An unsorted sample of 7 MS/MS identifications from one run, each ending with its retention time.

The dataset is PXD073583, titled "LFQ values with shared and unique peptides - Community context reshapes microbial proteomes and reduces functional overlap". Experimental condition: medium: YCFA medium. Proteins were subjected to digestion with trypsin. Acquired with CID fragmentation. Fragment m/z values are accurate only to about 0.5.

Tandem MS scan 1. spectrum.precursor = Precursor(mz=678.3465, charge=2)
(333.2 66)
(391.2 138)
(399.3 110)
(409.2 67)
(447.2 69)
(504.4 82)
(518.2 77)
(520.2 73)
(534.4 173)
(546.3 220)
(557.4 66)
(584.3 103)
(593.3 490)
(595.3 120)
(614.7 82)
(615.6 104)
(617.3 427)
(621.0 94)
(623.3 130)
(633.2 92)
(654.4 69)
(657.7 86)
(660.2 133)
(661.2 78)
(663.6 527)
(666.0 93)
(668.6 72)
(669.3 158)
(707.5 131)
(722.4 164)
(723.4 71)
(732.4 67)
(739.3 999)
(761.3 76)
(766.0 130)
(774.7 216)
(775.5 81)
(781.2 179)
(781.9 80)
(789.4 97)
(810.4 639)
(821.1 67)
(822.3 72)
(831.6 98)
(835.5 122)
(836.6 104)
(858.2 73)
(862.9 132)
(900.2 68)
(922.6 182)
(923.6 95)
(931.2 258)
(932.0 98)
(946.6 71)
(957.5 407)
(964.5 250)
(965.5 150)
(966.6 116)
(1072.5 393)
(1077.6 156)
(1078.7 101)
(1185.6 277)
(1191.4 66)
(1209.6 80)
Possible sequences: {"AVLDFAGSDFSVK": "near certain, 99%"}
Identified fragments:
y_3 333.2
b_4 399.3
a_5 518.2
b_5 546.3
y_11++ 593.3
y_5 595.3
b_6 617.3
parent-H2O++ 669.3
y_7 739.3
b_8 761.3
y_8 810.4
y_9 957.5
y_10 1072.5
y_11 1185.6
b_12-H2O 1191.4
b_12 1209.6
Eluted at 65.3 min

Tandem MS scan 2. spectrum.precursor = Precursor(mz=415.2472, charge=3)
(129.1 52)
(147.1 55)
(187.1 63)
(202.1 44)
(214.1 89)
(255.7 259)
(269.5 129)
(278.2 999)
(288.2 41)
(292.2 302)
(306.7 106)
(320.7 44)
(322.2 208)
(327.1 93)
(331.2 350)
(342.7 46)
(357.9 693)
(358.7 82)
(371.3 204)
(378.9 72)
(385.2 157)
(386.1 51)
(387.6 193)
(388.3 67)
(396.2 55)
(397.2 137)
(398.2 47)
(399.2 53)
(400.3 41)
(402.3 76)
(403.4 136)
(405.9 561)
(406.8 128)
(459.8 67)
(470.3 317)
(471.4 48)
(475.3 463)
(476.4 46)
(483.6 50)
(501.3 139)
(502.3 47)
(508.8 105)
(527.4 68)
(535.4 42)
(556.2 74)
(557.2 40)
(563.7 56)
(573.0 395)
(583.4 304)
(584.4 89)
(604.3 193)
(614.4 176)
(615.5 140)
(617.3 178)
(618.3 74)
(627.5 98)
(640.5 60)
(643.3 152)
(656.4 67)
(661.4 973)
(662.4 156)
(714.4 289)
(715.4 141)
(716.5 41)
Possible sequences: {"VKEILGESQLK": "near certain, 99%"}
Identified fragments:
y_1-H2O 129.1
y_1 147.1
b_5++ 292.2
y_6-H2O++ 322.2
y_6++ 331.2
b_7++ 385.2
y_7++ 387.6
y_3 388.3
b_4 470.3
b_4 isotope 471.4
y_4 475.3
y_4 isotope 476.4
y_9++ 508.8
y_10++ 573.0
b_5 583.4
b_5 isotope 584.4
y_5 604.3
b_6 640.5
y_6-H2O 643.3
y_6 661.4
y_6 isotope 662.4
Eluted at 34.0 min

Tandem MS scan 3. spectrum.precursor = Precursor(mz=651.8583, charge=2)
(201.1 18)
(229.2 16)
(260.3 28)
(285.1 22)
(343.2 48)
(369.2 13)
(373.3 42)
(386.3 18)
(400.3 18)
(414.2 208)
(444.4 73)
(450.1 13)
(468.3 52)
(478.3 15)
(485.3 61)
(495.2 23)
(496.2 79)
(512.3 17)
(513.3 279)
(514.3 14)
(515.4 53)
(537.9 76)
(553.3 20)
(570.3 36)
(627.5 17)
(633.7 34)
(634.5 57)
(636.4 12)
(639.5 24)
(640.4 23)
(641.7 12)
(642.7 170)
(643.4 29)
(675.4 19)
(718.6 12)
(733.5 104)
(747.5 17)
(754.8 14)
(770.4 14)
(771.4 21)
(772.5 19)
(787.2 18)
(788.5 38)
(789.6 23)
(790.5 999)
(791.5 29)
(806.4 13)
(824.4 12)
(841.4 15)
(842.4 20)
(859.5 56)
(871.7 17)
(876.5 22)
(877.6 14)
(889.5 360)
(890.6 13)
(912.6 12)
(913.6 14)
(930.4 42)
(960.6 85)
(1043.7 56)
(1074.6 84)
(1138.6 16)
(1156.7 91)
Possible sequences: {"DLNAVGSMAALLK": "near certain, 99%"}
Identified fragments:
y_2 260.3
b_3 343.2
y_3 373.3
b_4 414.2
y_4 444.4
a_5 485.3
b_5-H2O 495.2
b_5-NH3 496.2
b_5 513.3
b_5 isotope 514.3
y_5 515.4
y_11++ 537.9
b_6 570.3
b_7-H2O 639.5
parent-H2O++ 642.7
y_7 733.5
b_8-NH3 771.4
b_8 788.5
b_8 isotope 789.6
y_8 790.5
y_8 isotope 791.5
b_9 859.5
y_9 889.5
y_9 isotope 890.6
b_10 930.4
y_10 960.6
b_11 1043.7
y_11 1074.6
b_12 1156.7
Eluted at 75.3 min

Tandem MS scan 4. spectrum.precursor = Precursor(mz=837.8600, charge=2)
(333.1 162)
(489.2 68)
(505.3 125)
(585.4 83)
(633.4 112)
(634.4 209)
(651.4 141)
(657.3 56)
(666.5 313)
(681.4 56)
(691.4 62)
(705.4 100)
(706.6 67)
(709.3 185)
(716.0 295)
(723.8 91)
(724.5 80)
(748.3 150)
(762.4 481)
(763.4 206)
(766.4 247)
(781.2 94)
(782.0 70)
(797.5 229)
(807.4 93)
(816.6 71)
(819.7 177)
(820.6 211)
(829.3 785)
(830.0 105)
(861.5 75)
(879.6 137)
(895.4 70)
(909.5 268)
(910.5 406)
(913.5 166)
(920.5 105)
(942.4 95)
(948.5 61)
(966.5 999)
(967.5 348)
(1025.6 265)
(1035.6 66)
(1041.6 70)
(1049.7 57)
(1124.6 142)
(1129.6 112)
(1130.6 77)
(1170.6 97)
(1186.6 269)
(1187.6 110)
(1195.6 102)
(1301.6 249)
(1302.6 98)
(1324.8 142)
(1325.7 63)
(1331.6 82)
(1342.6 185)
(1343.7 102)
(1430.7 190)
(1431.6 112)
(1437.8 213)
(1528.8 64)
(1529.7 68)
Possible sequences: {"LMEDGYGFGAEGDWK": "near certain, 99%"}
Identified fragments:
y_2 333.1
b_4 489.2
y_4 505.3
y_5 634.4
y_12++ 651.4
a_6 681.4
b_6-H2O 691.4
y_6 705.4
b_6 709.3
y_13++ 716.0
b_7-H2O 748.3
y_7 762.4
y_7 isotope 763.4
b_7 766.4
parent-H2O++ 829.3
b_8-H2O 895.4
y_8 909.5
b_8 913.5
y_9-H2O 948.5
y_9 966.5
y_9 isotope 967.5
b_10 1041.6
y_10 1129.6
y_10 isotope 1130.6
b_11 1170.6
y_11 1186.6
y_11 isotope 1187.6
y_12 1301.6
y_12 isotope 1302.6
b_13 1342.6
b_13 isotope 1343.7
y_13 1430.7
y_13 isotope 1431.6
b_14 1528.8
b_14 isotope 1529.7
Eluted at 61.7 min

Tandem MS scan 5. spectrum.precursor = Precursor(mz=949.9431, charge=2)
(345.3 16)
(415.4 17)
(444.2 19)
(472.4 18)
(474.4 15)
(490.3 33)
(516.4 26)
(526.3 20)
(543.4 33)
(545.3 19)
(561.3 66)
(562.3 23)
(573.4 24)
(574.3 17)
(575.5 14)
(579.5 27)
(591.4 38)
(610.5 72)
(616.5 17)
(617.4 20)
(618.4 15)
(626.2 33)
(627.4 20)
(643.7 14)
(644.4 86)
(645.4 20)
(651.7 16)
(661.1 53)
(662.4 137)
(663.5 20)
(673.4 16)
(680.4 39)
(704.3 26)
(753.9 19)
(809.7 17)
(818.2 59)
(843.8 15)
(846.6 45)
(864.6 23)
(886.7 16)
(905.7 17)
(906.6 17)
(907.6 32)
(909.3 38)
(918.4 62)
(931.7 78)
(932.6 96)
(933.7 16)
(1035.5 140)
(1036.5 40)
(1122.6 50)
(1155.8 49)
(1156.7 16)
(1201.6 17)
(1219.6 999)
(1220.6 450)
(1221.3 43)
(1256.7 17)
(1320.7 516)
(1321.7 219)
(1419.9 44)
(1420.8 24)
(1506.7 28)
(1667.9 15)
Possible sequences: {"TYGASVTPSPSM(ox)ETEIGR": "near certain, 99%"}
Identified fragments:
y_3 345.3
y_4 474.4
b_6-H2O 561.3
b_6-H2O isotope 562.3
b_6 579.5
y_11++ 610.5
y_12++ 661.1
b_7-H2O 662.4
b_7-H2O isotope 663.5
b_7 680.4
y_6 704.3
y_16++ 818.2
b_9-H2O 846.6
b_9 864.6
y_9 1035.5
y_9 isotope 1036.5
y_10 1122.6
y_11 1219.6
y_11 isotope 1220.6
y_12 1320.7
y_12 isotope 1321.7
y_13 1419.9
y_13 isotope 1420.8
y_14 1506.7
Eluted at 37.3 min

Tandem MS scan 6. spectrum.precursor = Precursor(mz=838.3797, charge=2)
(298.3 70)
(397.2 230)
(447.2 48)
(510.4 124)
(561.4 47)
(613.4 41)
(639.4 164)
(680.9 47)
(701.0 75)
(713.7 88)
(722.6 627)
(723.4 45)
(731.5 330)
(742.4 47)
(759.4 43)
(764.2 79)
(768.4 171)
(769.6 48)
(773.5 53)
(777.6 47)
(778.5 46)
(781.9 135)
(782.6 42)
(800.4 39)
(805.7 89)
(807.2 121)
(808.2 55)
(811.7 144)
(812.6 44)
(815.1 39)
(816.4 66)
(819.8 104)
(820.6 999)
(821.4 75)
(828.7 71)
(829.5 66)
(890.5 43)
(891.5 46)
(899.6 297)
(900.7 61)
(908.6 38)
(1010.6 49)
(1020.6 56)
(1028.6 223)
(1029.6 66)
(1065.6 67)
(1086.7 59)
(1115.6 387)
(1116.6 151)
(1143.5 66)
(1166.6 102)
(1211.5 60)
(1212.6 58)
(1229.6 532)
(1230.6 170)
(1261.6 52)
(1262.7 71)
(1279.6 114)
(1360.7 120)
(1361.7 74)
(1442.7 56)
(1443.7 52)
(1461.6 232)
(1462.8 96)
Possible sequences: {"ITTMNSEMEEIYSK": "near certain, 99%"}
Identified fragments:
b_3-H2O 298.3
y_3 397.2
b_4 447.2
y_4 510.4
b_5 561.4
y_5 639.4
y_11++ 680.9
y_12-H2O++ 722.6
y_12++ 731.5
b_7-H2O 759.4
y_6 768.4
y_6 isotope 769.6
b_7 777.6
y_13++ 781.9
b_8-H2O 890.5
b_8-NH3 891.5
y_7 899.6
y_7 isotope 900.7
b_8 908.6
y_8-H2O 1010.6
b_9-NH3 1020.6
y_8 1028.6
y_8 isotope 1029.6
y_9 1115.6
y_9 isotope 1116.6
b_10 1166.6
y_10-H2O 1211.5
y_10 1229.6
y_10 isotope 1230.6
b_11-H2O 1261.6
b_11-NH3 1262.7
b_11 1279.6
y_11 1360.7
y_11 isotope 1361.7
b_12 1442.7
y_12 1461.6
y_12 isotope 1462.8
Eluted at 49.6 min

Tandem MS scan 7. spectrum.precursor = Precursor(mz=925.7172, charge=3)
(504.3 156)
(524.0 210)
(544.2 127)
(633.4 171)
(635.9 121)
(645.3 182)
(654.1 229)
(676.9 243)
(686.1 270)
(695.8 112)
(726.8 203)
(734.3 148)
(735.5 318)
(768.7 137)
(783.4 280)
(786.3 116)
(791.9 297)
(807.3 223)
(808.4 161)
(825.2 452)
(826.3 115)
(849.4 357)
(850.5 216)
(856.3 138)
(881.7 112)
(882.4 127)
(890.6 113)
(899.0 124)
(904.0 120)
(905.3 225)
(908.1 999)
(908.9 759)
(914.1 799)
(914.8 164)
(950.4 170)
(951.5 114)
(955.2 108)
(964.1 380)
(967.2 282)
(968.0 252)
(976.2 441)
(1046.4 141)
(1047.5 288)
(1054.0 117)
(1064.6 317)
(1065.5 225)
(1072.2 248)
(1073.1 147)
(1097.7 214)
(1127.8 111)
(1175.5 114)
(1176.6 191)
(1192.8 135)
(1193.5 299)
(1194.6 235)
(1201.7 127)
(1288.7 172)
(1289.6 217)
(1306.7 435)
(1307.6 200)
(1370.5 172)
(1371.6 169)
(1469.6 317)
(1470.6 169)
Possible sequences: {"YSDSENETSNNEVLENTDTEENNK": "near certain, 99%"}
Identified fragments:
y_4 504.3
y_5 633.4
b_12-H2O++ 676.9
b_12++ 686.1
y_6 734.3
b_13++ 735.5
b_14++ 791.9
y_14++ 825.2
y_7 849.4
y_7 isotope 850.5
b_15++ 856.3
y_8 950.4
y_8 isotope 951.5
b_17-H2O++ 955.2
b_17++ 964.1
y_17++ 976.2
y_9-NH3 1047.5
y_9 1064.6
y_9 isotope 1065.5
b_19++ 1072.2
y_19++ 1097.7
y_10-NH3 1176.6
y_10 1193.5
y_10 isotope 1194.6
y_11-H2O 1288.7
y_11-NH3 1289.6
y_11 1306.7
y_11 isotope 1307.6
b_12 1370.5
b_12 isotope 1371.6
b_13 1469.6
b_13 isotope 1470.6
Eluted at 37.0 min